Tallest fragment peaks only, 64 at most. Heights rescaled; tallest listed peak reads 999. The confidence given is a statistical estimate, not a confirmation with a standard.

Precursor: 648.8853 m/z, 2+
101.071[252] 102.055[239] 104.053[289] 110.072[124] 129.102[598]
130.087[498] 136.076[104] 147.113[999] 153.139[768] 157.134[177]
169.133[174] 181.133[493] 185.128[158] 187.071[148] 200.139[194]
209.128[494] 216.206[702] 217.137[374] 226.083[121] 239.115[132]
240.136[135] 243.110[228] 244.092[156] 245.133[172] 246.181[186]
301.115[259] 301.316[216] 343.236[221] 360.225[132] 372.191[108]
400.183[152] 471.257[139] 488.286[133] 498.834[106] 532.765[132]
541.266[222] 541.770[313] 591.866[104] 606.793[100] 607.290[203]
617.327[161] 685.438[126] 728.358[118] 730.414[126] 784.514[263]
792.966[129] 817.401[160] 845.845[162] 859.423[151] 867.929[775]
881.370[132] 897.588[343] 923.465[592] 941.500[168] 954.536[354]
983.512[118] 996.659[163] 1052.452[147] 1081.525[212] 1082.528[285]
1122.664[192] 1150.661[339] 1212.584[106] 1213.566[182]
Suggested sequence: GGGEVIVRVSPVK
Posterior probability: 99%
PTMs: none; Calculated monoisotopic mass: 1295.7561 Da; Error: -0.1 ppm; Matched intensity: 35%; Bond coverage: 8 of 12; Source protein: RNA 3'-terminal phosphate cyclase (RtcA, Q9D7H3); Protein positions: 164-176; Taxon: Mus musculus; Neutral mass: 1295.756 Da; Order not shown by the fragments: G3-E4, R8-S10
Explained peaks:
m/z 102.055: E immonium
m/z 129.102: y1-H2O
m/z 130.087: y1-NH3
m/z 147.113: y1
m/z 226.083: int GGE-H2O
m/z 244.092: int GGE
m/z 246.181: y2
m/z 301.115: b4
m/z 343.236: y3
m/z 372.191: a5
m/z 400.183: b5
m/z 498.834: y9²⁺
m/z 591.866: y11²⁺
m/z 685.438: y6
m/z 784.514: y7
m/z 897.588: y8
m/z 954.536: b10
m/z 996.659: y9
m/z 1122.664: a12
m/z 1150.661: b12

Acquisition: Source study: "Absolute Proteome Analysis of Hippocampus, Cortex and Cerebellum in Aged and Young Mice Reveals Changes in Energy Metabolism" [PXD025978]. The biological source of the sample is Mus musculus. The proteins had been digested by trypsin. Instrument: Q Exactive HF (fragmentation by HCD).